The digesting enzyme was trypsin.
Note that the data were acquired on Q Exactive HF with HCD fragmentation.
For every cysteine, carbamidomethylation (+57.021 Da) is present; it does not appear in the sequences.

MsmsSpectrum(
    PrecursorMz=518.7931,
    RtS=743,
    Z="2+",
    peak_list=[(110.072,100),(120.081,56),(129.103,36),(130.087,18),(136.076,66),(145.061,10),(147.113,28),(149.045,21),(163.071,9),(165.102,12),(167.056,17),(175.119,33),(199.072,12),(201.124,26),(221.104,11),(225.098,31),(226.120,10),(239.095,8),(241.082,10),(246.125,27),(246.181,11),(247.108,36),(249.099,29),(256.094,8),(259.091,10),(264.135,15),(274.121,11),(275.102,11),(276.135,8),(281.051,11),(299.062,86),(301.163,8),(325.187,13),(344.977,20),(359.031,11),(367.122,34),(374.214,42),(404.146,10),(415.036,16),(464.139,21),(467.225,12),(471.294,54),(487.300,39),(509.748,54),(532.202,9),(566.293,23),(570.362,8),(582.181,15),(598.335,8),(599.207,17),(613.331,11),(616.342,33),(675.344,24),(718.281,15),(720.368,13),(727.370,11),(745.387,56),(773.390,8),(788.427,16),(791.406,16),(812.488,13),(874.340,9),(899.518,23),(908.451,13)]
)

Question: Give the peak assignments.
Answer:
147.11 y1
246.18 y2
471.29 y5
570.36 y6
812.49 y8
899.52 y9
225.10 b2
467.23 b4
566.29 b5
720.37 b7
791.41 b8
129.10 y1-H2O
130.09 y1-NH3
773.39 b8-H2O
226.12 int. PGA
325.19 int. VPGA
110.07 immonium H

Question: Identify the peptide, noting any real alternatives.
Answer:
* HSIEVPGAVK (0.99)

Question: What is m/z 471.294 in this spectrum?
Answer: You are looking at y5 at m/z 471.294, which corresponds to the last 5 residues (PGAVK), charge 1+.

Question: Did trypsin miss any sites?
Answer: Count: 0.

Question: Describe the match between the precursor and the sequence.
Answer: The error is +0.3 ppm, given a calculated m/z of 518.7929.

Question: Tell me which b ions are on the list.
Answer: b2, b4, b5, b7 and b8.